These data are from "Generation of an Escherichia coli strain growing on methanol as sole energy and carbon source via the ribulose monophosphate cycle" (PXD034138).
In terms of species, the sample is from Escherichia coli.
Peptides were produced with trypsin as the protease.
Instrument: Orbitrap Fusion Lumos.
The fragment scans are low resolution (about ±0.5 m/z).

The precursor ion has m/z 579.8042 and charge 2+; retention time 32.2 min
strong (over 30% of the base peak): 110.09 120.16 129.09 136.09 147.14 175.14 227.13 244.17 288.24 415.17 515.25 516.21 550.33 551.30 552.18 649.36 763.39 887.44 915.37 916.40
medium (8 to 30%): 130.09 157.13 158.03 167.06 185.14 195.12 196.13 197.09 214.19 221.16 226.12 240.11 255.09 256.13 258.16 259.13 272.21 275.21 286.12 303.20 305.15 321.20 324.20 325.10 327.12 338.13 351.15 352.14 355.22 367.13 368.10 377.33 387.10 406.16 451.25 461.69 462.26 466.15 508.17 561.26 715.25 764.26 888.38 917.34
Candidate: SNGHNVVIYR - 99%
Molecular formula: C50H79N17O15; Monoisotopic mass: 1157.5942 Da; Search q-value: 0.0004; Protein: Bifunctional protein TrpGD (trpGD, P00904); Location: 23-32; Taxon: Escherichia coli; Observed mass: 1157.594 Da
Assigned peaks:
imm H 110.09
imm Y 136.09
y1-18 157.13
y1-17 158.03
y1 175.14
b2-17 185.14
b3 259.13
y2-17 321.20
y2 338.13
a4 368.10
y3 451.25
y4 550.33
y5 649.36
y6 763.39
y6 13C 764.26